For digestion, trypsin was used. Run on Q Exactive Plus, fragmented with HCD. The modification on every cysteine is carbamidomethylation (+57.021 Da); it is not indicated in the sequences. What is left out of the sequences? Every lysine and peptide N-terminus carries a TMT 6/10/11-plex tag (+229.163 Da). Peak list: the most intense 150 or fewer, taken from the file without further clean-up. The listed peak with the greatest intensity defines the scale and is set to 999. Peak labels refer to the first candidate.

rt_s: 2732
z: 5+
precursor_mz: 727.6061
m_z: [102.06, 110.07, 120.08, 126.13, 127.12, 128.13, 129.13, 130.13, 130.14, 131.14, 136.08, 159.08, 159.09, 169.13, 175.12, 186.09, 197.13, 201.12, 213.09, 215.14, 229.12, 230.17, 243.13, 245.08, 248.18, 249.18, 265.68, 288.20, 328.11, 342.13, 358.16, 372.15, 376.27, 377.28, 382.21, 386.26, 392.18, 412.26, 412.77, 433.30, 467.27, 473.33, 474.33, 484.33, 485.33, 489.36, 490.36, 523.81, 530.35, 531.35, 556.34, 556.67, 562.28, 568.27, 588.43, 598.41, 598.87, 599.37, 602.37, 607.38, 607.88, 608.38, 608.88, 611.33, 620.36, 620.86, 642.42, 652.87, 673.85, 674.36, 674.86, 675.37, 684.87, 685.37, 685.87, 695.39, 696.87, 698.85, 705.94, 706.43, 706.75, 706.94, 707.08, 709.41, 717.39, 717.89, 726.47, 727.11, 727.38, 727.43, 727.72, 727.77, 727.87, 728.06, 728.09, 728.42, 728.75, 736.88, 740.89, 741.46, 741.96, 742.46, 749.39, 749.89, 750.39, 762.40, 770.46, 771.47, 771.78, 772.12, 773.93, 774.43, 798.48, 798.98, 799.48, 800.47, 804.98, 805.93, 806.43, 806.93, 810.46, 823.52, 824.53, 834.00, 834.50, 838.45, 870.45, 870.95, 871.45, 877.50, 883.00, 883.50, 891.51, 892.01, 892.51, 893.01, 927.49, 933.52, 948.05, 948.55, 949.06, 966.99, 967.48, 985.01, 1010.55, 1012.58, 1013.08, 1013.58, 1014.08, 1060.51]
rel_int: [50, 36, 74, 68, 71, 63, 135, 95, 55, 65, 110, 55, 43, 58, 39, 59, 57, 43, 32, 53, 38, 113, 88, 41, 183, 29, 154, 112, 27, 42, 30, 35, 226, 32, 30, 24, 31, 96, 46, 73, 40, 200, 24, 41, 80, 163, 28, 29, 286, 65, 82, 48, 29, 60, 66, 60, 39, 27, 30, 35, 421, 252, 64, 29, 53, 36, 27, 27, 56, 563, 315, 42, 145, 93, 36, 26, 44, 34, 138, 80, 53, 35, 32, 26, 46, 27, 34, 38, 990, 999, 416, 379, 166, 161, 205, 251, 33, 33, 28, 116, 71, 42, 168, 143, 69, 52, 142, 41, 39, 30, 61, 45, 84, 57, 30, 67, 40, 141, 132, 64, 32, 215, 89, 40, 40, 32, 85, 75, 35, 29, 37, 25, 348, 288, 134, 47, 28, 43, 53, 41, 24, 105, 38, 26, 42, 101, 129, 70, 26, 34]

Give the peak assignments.
m/z 376.27: y1
m/z 433.30: y2
m/z 530.35: y3
m/z 265.68: y3 2+
m/z 823.52: y6
m/z 412.26: y6 2+
m/z 611.33: y9 2+
m/z 684.87: y10 2+
m/z 749.39: y11 2+
m/z 805.93: y12 2+
m/z 870.45: y13 2+
m/z 386.26: b2
m/z 485.33: b3
m/z 598.41: b4
m/z 800.47: b6
m/z 607.88: b8 2+
m/z 705.94: b10 2+
m/z 741.46: b11 2+
m/z 798.48: b12 2+
m/z 834.00: b13 2+
m/z 891.51: b14 2+
m/z 948.05: b15 2+
m/z 1012.58: b16 2+
m/z 652.87: y10-CH4SO 2+
m/z 717.39: y11-CH4SO 2+
m/z 773.93: y12-CH4SO 2+
m/z 838.45: y13-CH4SO 2+
m/z 598.87: b8-H2O 2+
m/z 883.00: b14-NH3 2+
m/z 169.13: int(PV-CO)
m/z 186.09: int(AN)
m/z 197.13: int(PV)
m/z 201.12: int(LS)
m/z 215.14: int(LE-CO)
m/z 229.12: int(DL)
m/z 243.13: int(LE)
m/z 358.16: int(DLE)
m/z 372.15: int(ANAD)
m/z 382.21: int(PVAN)
m/z 568.27: int(PVANAD)
m/z 102.06: Imm-E
m/z 110.07: Imm-H
m/z 120.08: Imm-F
m/z 230.17: intact tag
m/z 126.13: reporter ion
m/z 127.12: reporter ion
m/z 128.13: reporter ion
m/z 129.13: reporter ion
m/z 130.13: reporter ion
m/z 130.14: reporter ion
m/z 131.14: reporter ion
m/z 377.28: y1 13C
m/z 412.77: y6 2+ 13C
m/z 531.35: y3 13C
m/z 599.37: b8-H2O 2+ 13C
m/z 608.38: b8 2+ 13C
m/z 608.88: b8 2+ 13C2
m/z 685.37: y10 2+ 13C
m/z 685.87: y10 2+ 13C2
m/z 717.89: y11-CH4SO 2+ 13C
m/z 741.96: b11 2+ 13C
m/z 742.46: b11 2+ 13C2
m/z 749.89: y11 2+ 13C
m/z 750.39: y11 2+ 13C2
m/z 774.43: y12-CH4SO 2+ 13C
m/z 798.98: b12 2+ 13C
m/z 799.48: b12 2+ 13C2
m/z 806.43: y12 2+ 13C
m/z 806.93: y12 2+ 13C2
m/z 824.53: y6 13C
m/z 834.50: b13 2+ 13C
m/z 870.95: y13 2+ 13C
m/z 871.45: y13 2+ 13C2
m/z 883.50: b14-NH3 2+ 13C
m/z 892.01: b14 2+ 13C
m/z 892.51: b14 2+ 13C2
m/z 893.01: b14 2+ 13C3
m/z 948.55: b15 2+ 13C
m/z 949.06: b15 2+ 13C2
m/z 1013.08: b16 2+ 13C
m/z 1013.58: b16 2+ 13C2
m/z 1014.08: b16 2+ 13C3

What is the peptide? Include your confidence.
1) GVVLSDGKPVANADLEIEFM[+15.9949]NHPPVPGK (confidence 0.99)

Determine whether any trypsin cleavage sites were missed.
Zero missed sites.